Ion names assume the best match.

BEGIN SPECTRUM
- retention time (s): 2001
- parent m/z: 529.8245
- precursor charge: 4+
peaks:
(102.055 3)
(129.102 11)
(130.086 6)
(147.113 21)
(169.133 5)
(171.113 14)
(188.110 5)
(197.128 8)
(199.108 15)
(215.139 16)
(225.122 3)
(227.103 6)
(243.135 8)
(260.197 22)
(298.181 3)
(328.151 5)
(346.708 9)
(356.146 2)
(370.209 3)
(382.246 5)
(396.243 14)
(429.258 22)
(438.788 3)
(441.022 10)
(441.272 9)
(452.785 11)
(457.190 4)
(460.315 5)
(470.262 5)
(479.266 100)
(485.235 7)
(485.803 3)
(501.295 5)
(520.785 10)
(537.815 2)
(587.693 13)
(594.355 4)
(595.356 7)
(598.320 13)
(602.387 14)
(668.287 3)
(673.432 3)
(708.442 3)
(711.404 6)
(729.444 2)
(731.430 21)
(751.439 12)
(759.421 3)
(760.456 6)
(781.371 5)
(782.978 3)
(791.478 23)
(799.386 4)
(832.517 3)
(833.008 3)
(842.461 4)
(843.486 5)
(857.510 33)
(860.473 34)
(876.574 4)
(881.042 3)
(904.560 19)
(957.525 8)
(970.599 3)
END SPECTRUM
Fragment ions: 147.11: y1 +K, 260.20: y2 +I, 673.43: y6, 760.46: y7 +S, 857.51: y8 +P, 429.26: y8²⁺, 970.60: y9 +L, 485.80: y9²⁺, 782.98: y14²⁺, 832.52: y15²⁺ +V, 881.04: y16²⁺ +P, 587.69: y16³⁺, 441.02: y16⁴⁺, 243.14: b2 +EI, 129.10: y1-H2O, 130.09: y1-NH3, 225.12: b2-H2O, 102.06: a1, 215.14: a2, 370.21: PSGK internal, 595.36: PVERI internal, 598.32: PSGKLD internal, 441.27: y16⁴⁺ 13C
Interpretation: EIIPVERIPVLPSGKLDIK 99%
Calculated monoisotopic mass: 2115.2667 Da | Bonds covered: 10 of 18 | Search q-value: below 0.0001 | From protein: AMP-dependent synthetase and ligase (Amuc_1720, B2UMI2) | Organism: Akkermansia muciniphila | Residues the ladder does not order: E1-I2, E6-V10, G14-D17

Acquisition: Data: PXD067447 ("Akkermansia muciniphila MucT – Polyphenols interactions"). Organism: Akkermansia muciniphila ATCC BAA-835. Conditions of this sample: strain: MucT (ATCC BAA-835); material: cells; medium: basal medium; treatment: vehicle control; time: 12 h. The proteins were cleaved with trypsin. Instrument and fragmentation method: Orbitrap Exploris 480, HCD.